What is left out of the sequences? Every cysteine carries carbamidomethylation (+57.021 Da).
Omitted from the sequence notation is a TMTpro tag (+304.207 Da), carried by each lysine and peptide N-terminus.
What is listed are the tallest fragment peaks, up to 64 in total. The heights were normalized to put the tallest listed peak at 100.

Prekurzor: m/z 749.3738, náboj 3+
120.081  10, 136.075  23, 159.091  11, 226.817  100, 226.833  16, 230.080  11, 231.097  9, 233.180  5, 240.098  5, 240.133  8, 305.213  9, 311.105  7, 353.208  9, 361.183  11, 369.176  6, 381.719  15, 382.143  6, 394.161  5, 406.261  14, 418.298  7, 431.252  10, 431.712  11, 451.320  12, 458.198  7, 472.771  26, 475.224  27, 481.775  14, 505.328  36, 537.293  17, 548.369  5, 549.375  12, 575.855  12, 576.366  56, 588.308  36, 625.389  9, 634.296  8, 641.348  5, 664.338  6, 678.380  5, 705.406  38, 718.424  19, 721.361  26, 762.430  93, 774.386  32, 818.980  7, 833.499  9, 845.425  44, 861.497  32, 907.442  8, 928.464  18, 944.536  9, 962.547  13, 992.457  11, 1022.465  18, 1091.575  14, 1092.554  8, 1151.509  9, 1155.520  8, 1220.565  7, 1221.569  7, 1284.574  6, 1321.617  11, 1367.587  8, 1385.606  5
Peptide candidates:
1. TVAEGVTEYM(ox)AWLNRDA 99%
PTMs: oxidation on M10; Elemental formula: C92[13C]7H153N23[15N]2O32S; Mass error: -0.6 ppm; Explained intensity: 57%; Cleavages seen: 14 of 16; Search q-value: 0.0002; Measured neutral mass: 2245.100 Da; Stretches of unproven order: R15-A17
Fragment ions: b5 (762.430), b3 (576.366), y7 (845.425), b4 (705.406), y5 (588.308), b2 (505.328), b6 (861.497), y6 (774.386), y4 (475.224), imm(Y) (136.075), y8-CH4SO (928.464), b1 (406.261), b7 (962.547), y3 (361.183), y8 (992.457), y11-CH4SO (1321.617), imm(W) (159.091), int. TE (231.097), tag ion (305.213), b7-H2O (944.536), a6 (833.499), y9 (1155.520), y10-CH4SO 13C (1221.569), int. YM(ox) (311.105), y4-NH3 (458.198), y10-CH4SO (1220.565), int. YM(ox)A (382.143), y10 (1284.574), int. TEY (394.161), y11 (1385.606), a3 (548.369)

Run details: Proteolysis: trypsin. The peptides were measured on Orbitrap Fusion Lumos.